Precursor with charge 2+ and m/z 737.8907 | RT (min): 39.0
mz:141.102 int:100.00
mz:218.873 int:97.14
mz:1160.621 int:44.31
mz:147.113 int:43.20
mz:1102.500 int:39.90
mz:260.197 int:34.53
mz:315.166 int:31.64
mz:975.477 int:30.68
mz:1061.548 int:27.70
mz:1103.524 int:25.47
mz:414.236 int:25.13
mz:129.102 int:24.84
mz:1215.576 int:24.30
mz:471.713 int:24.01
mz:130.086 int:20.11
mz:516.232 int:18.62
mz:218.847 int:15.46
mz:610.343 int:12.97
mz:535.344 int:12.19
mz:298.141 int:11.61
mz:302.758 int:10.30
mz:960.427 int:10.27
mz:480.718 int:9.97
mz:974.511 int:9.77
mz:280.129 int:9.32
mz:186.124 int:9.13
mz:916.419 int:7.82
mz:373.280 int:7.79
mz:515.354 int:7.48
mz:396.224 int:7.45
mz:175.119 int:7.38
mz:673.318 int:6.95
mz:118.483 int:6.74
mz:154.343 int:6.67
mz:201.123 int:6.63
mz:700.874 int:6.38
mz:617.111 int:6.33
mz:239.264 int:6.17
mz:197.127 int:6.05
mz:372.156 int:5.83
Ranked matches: {"K[+57.0215]EVSGDASEAALLK": 0.80}
Measured neutral mass: 1473.767 Da
Peak assignments:
y12 1160.621
y1 147.113
b11 1102.500
y2 260.197
b2 315.166
y11 1061.548
b3 414.236
y1-H2O 129.102
b12 1215.576
b9-H2O 2+ 471.713
y1-NH3 130.086
b10 2+ 516.232
b2-NH3 298.141
b9 960.427
b9 2+ 480.718
y10 974.511
y3 373.280
y5 515.354
b3-H2O 396.224
b6 673.318

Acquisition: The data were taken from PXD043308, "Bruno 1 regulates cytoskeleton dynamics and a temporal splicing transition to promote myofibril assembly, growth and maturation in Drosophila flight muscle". This one is from Drosophila melanogaster. Recorded for this sample: material: flight muscle. Digestion enzyme: trypsin. Peptides were fragmented with HCD and the spectra were recorded on Q Exactive HF.